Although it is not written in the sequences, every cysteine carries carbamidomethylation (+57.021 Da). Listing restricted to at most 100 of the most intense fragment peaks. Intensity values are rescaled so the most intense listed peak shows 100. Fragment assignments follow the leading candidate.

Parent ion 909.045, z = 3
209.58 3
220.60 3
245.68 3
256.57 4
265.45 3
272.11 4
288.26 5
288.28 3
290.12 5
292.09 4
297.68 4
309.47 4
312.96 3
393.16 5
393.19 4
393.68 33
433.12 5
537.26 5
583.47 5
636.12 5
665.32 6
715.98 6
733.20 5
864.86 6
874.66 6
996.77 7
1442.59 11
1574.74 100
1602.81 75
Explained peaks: 1442.59 is y14 | 665.32 is y6 | 537.26 is y5 | 290.12 is b3 | 272.11 is b3-H2O
Best hit: MGTM(+15.99)SSFGPSHFSGPNSSTM(+15.99)QTSSSR
Match confidence: 0.55
Also possible: another sequence or form (0.45)

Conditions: Material from Schistosoma mansoni was analysed. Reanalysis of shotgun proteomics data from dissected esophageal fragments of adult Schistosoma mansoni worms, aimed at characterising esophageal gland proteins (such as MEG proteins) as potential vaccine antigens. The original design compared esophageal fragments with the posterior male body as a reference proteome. The sample: material: esophageal fragment of adult worm; time: adult, 45 days after mouse infection. The digest was prepared with trypsin. The peptides were measured on Q Exactive HF.